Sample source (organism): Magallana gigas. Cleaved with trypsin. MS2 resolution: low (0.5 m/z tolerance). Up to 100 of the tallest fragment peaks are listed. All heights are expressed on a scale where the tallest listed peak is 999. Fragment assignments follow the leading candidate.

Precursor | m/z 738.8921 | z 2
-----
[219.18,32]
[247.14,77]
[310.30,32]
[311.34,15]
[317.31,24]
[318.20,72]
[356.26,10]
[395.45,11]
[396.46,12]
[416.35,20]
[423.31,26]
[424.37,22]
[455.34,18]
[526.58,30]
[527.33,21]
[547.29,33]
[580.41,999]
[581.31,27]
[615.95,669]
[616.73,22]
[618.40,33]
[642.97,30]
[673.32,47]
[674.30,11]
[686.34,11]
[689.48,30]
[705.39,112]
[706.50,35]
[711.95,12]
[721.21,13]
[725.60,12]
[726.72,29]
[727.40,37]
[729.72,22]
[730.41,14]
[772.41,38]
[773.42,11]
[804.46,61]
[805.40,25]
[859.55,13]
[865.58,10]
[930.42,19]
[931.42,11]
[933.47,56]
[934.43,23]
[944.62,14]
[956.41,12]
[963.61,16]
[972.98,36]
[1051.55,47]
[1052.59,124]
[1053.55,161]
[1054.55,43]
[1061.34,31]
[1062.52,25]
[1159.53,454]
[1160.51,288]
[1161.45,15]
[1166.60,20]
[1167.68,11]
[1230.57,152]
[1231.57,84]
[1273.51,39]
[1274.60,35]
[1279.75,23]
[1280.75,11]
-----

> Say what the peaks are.
317.31 is y3 +LGK; 547.29 is y5 +MV; 618.40 is y6 +A; 705.39 is y7 +S; 804.46 is y8 +V; 933.47 is y9 +E; 1159.53 is y11 +PE; 580.41 is y11^2; 1230.57 is y12 +A; 615.95 is y12^2; 689.48 is y13^2 +F; 247.14 is b2 +VF; 318.20 is b3 +A; 673.32 is b6 +PEE; 772.41 is b7 +V; 930.42 is b9 +SA; 1061.34 is b10 +M; 1273.51 is b12 +VL; 219.18 is a2; 674.30 is b6 13C; 706.50 is y7 13C; 773.42 is b7 13C; 805.40 is y8 13C; 931.42 is b9 13C; 934.43 is y9 13C; 1231.57 is y12 13C; 1274.60 is b12 13C

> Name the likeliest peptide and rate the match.
VFAPEEVSAMVLGK
Assignment confidence: 99%

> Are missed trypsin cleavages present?
No missed cleavages.